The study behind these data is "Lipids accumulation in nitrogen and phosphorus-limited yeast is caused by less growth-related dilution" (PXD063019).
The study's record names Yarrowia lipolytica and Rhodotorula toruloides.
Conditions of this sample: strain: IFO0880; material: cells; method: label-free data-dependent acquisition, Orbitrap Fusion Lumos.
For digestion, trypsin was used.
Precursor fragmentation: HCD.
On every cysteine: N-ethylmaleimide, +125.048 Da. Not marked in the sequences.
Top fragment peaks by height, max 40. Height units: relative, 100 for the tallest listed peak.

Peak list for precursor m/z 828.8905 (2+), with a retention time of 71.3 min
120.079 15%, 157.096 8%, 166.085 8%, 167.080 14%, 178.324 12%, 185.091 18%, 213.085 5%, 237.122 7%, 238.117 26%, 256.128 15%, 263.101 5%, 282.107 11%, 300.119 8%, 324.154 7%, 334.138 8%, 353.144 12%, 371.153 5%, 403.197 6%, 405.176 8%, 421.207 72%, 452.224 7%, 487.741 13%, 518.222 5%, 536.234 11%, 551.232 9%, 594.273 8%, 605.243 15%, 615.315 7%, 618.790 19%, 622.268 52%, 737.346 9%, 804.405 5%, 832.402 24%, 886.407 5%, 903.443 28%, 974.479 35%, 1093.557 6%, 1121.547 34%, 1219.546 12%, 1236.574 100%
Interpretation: NQGNHAPIAAFDPSAF
Certainty: secure
PTMs: none | Monoisotopic mass: 1655.7692 Da | Share of listed intensity explained: 96% | Bond coverage: 10 of 15 | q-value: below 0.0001 | Order not shown by the fragments: N1-H5, P7-I8
Matched peaks: immonium F (120.08) | internal PS-CO (157.10) | y1 (166.09) | internal PS-H2O (167.08) | internal PS (185.09) | internal DP (213.09) | y2 (237.12) | internal PSA-H2O (238.12) | internal PSA (256.13) | internal FD (263.10) | internal DPS-H2O (282.11) | internal DPS (300.12) | y3 (324.15) | internal AFD (334.14) | internal DPSA (371.15) | y4-H2O (403.20) | internal AAFD (405.18) | y4 (421.21) | b9 2+ (452.22) | b10 2+ (487.74) | y5-H2O (518.22) | y5 (536.23) | b5 (551.23) | a6 (594.27) | b6-NH3 (605.24) | internal PIAAFD (615.32) | b12 2+ (618.79) | b6 (622.27) | b15-H2O 2+ (737.35) | a8 (804.41) | b8 (832.40) | b9-NH3 (886.41) | b9 (903.44) | b10 (974.48) | a11 (1093.56) | b11 (1121.55) | b12-NH3 (1219.55) | b12 (1236.57)